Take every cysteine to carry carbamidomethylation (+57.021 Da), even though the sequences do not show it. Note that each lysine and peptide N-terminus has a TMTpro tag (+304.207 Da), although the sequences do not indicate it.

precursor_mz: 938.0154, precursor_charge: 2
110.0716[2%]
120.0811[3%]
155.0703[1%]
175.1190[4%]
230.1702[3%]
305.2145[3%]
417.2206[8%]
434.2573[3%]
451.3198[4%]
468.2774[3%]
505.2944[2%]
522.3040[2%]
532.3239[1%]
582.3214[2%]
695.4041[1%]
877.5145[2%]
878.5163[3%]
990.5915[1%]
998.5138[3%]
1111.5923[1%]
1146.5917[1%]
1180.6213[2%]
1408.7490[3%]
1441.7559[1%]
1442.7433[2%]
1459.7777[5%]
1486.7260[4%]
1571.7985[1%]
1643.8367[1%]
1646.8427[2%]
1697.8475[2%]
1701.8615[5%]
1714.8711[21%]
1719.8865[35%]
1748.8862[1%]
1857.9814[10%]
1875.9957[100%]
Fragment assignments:
175.1190: y1
522.3040: y4
877.5145: y7
1180.6213: y10
468.2774: b1
582.3214: b2
695.4041: b3
998.5138: b6
1111.5923: b7
120.0811: imm(F)
305.2145: cleaved tag
Best match: YNLTSDIIESIFR (fairly high, 90%)
Calculated mass: 1874.0110 Da; Mass error: +2.8 ppm; Matched intensity: 11%; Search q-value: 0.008; Protein match: General transcription factor IIH subunit 1 (GTF2H1, A0A9F2R3Q0); Protein positions: 185-197; Species: Python bivittatus; Order not fixed by the main ion series: T4-D6, I8-E9, S10-F12

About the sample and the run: This sample is of Python bivittatus origin. Proteins were cut into peptides with trypsin. For these measurements the instrument was Q Exactive HF-X. Processing: isotope clusters collapsed and converted to charge 1; other peaks left as measured.